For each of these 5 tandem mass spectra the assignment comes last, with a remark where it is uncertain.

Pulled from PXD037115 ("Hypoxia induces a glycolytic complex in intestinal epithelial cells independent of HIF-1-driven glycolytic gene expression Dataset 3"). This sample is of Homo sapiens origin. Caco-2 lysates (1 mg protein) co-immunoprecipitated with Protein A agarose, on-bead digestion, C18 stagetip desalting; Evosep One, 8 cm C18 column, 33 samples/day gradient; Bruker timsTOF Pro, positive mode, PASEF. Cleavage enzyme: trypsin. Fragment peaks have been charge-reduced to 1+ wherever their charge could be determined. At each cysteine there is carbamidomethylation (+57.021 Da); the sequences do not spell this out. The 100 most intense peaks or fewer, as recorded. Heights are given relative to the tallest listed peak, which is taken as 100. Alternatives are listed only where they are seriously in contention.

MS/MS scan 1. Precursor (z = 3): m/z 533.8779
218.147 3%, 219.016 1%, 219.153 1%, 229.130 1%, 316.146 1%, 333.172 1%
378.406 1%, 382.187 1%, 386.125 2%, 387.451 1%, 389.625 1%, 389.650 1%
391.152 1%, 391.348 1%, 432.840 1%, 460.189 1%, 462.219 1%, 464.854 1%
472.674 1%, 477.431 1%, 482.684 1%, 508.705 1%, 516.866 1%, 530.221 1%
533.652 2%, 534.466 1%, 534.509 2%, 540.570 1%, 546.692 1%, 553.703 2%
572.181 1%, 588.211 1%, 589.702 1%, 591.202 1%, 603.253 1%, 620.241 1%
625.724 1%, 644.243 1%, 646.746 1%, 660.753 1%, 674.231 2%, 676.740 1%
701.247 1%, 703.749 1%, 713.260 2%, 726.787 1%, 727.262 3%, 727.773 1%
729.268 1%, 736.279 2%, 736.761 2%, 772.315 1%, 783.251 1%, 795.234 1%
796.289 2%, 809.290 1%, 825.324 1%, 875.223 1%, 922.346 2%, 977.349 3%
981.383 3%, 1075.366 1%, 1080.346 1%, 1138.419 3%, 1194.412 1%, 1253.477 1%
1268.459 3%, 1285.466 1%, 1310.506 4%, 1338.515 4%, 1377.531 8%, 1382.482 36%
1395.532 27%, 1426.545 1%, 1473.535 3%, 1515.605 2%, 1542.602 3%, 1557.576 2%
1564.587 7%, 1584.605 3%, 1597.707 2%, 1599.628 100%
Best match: GFGFVDFNSEEDAK with a calcium ion in place of two protons (+37.947 Da) (unlocalised)
Estimated confidence: 0.90
Protein's organism: Homo sapiens
Fragment ions: 1599.628 [p], 1382.482 [b12], 1395.532 [y12], 1377.531 [y12-H2O], 1338.515 [y11], 1138.419 [b10], 1542.602 [y13], 218.147 [y2], 977.349 [y8], 546.692 [y9^2+], 462.219 [y4], 660.753 [y11-H2O^2+], 333.172 [y3], 219.153 [y2 isotope], 316.146 [y3-NH3]

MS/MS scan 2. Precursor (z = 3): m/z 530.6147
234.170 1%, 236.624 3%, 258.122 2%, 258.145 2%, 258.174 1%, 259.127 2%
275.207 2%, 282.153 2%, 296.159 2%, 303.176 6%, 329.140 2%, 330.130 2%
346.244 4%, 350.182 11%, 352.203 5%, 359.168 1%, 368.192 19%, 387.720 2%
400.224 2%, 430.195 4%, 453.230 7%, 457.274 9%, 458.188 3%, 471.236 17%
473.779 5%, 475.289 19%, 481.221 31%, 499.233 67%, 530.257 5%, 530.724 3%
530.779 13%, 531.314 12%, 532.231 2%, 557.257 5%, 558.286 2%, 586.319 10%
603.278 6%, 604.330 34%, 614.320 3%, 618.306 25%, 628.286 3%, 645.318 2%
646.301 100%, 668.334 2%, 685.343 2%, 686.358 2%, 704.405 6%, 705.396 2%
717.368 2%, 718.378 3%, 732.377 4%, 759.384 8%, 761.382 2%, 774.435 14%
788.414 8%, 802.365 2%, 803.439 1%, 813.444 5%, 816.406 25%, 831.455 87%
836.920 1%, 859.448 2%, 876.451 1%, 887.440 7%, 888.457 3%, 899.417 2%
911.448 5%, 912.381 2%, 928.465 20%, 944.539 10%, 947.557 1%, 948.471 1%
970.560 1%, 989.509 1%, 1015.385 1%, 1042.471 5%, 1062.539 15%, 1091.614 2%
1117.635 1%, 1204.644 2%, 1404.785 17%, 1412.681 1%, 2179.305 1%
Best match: QAVS[-18.0106]MFLGAVEEAKK
Estimated confidence: 0.85
Elemental formula: C71H116N18O21S; Calculated mass: 1588.8283 Da; Mass error: -3.8 ppm; Bond coverage: 10 of 14; Protein's organism: Homo sapiens; Residues the ladder does not order: Q1-S4
Fragment ions: 646.301 [b6], 831.455 [y8], 499.233 [b5], 604.330 [y5], 481.221 [b5-H2O], 816.406 [b8], 618.306 [a6], 368.192 [b4], 475.289 [y4], 471.236 [a5], 774.435 [y7], 350.182 [b4-H2O], 586.319 [y5-H2O], 944.539 [y9], 457.274 [y4-H2O], 788.414 [a8], 759.384 [b7], 887.440 [b9], 352.203 [y6^2+], 813.444 [y8-H2O], 346.244 [y3], 628.286 [b6-H2O], 387.720 [y7^2+], 275.207 [y2], 859.448 [a9], 1204.644 [y11-H2O], 1091.614 [y10], 330.130 [EEA internal]

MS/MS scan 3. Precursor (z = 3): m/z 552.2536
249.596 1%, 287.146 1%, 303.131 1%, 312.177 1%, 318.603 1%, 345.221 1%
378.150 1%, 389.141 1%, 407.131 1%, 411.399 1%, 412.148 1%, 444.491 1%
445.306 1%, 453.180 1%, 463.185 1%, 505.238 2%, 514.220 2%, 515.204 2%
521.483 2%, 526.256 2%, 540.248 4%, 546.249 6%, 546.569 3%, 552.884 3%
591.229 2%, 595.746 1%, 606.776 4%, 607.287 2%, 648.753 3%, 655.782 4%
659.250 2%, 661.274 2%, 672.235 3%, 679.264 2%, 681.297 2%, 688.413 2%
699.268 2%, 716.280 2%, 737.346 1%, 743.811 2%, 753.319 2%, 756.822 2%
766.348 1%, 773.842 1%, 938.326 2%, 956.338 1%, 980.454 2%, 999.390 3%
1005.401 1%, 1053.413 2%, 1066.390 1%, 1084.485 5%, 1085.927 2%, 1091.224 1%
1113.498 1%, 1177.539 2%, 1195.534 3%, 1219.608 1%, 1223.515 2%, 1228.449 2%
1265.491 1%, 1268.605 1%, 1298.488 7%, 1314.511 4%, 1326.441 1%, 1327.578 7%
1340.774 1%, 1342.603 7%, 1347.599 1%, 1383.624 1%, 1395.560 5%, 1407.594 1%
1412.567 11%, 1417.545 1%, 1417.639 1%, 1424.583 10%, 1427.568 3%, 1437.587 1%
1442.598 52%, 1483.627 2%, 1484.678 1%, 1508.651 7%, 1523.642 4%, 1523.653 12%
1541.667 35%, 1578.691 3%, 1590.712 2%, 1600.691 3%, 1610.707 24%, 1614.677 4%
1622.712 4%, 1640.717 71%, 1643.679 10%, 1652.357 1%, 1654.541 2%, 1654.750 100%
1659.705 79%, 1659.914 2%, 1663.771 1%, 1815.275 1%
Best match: unidentified

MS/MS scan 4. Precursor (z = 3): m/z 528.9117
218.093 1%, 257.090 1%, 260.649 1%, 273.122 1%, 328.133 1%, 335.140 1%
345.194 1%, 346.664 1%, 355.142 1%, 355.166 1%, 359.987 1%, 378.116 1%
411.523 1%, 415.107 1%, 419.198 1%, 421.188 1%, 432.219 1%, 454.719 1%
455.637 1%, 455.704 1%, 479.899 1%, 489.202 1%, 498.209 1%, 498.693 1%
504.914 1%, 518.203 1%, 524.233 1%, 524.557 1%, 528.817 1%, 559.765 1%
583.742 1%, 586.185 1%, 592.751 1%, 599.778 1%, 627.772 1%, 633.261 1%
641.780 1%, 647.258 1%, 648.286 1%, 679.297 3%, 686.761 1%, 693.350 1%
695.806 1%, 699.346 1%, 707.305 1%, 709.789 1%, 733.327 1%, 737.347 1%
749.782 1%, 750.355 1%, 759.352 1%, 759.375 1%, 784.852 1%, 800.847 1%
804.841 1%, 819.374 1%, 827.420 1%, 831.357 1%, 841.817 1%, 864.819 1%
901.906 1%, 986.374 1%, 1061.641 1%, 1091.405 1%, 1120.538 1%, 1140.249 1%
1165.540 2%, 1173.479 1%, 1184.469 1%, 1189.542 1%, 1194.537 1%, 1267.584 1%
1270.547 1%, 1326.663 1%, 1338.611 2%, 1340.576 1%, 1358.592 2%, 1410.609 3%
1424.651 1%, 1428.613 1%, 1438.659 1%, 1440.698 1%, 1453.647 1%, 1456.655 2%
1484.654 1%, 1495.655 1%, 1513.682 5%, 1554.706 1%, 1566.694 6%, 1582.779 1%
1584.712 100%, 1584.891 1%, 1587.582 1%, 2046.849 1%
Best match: AGVSVWVQAVEMDR with a potassium ion in place of a proton (+37.956 Da); the site is not settled
Estimated confidence: 0.40
Fragment ions: 1513.682 [y13], 1410.609 [b13], 679.297 [y11^2+], 1456.655 [y12], 1495.655 [y13-H2O], 1340.576 [y11-NH3], 1438.659 [y12-H2O], 421.188 [y3], 1270.547 [y10], 273.122 [y2-NH3]

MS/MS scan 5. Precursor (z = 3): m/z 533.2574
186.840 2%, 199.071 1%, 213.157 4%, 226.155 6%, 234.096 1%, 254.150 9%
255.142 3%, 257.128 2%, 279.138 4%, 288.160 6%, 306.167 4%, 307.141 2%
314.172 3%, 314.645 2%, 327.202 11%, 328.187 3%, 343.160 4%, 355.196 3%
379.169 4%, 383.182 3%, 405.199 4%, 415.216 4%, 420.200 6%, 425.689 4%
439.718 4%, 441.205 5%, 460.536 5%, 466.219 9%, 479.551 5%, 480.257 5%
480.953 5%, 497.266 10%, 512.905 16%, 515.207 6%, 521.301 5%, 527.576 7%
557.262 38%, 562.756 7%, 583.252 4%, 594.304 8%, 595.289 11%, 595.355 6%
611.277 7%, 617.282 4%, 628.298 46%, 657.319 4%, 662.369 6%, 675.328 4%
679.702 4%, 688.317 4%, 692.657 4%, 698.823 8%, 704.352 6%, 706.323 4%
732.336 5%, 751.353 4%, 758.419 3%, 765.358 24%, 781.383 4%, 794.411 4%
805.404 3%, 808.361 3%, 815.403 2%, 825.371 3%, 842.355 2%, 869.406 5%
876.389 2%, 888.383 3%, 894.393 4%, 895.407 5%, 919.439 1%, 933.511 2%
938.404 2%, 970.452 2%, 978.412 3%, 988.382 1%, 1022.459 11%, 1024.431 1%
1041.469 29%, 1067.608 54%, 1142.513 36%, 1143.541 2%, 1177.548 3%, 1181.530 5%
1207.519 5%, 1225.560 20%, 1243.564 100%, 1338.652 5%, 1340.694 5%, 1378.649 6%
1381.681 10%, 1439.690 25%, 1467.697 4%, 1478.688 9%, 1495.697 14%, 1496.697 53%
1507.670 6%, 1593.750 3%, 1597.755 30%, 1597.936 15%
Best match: TGT[-18.0106]ITTFEHAHNMR
Estimated confidence: 0.35
Other contenders: T[-18.0106]GTITTFEHAHNMR, 0.30; TGTIT[-18.0106]TFEHAHNMR, 0.15; TGTITT[-18.0106]FEHAHNMR, 0.10
These differ only in where the modification sits.
Protein's organism: Homo sapiens
Fragment ions (first sequence): 1243.564 [y10], 1496.697 [y13], 628.298 [y5], 557.262 [y4], 1142.513 [y9], 1597.755 [p], 1041.469 [y8], 1439.690 [y12], 765.358 [y6], 1225.560 [y10-H2O], 327.202 [a4], 1478.688 [y13-H2O], 254.150 [GT[-18.0106]I internal], 611.277 [y5-NH3], 527.576 [p-NH3^3+], 562.756 [y9-H2O^2+], 704.352 [b7], 420.200 [y3], 1338.652 [y11-H2O], 279.138 [y4^2+], 894.393 [y7], 383.182 [y6^2+], 355.196 [b4], 970.452 [b9], 815.403 [b8-H2O], 876.389 [y7-H2O], 1024.431 [y8-NH3]